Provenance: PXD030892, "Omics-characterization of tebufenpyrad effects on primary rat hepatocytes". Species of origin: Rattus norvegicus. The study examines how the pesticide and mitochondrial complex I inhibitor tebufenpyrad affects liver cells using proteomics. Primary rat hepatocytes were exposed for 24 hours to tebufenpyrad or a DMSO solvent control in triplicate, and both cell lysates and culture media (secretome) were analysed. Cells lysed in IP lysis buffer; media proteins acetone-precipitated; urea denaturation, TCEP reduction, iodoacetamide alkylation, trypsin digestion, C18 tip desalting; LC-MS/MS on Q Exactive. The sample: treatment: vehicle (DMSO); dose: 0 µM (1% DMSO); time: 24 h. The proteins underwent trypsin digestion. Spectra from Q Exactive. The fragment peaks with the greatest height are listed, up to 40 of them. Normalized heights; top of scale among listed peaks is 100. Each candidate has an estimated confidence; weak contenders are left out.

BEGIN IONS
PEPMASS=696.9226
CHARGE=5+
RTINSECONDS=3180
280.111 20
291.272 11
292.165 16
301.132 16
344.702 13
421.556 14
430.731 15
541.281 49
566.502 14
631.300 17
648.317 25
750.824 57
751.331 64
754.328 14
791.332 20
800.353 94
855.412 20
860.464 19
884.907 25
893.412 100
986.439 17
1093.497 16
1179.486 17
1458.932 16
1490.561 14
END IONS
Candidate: VIYKQNNIC[Carbamidomethyl]FDNWWVDEYHTQADHSAAR (0.90)
Modifications: carbamidomethylation on C9 | Formula: C155H218N44O47S | Monoisotopic mass: 3479.5742 Da | Mass error: +0.7 ppm
Annotation: 292.165: YK internal, 430.731: b7 2+, 541.281: y5, 750.824: y13 2+, 751.331: y13 2+ isotope, 800.353: y14 2+, 855.412: y8, 860.464: b7, 893.412: y15 2+, 986.439: y16 2+, 1093.497: y10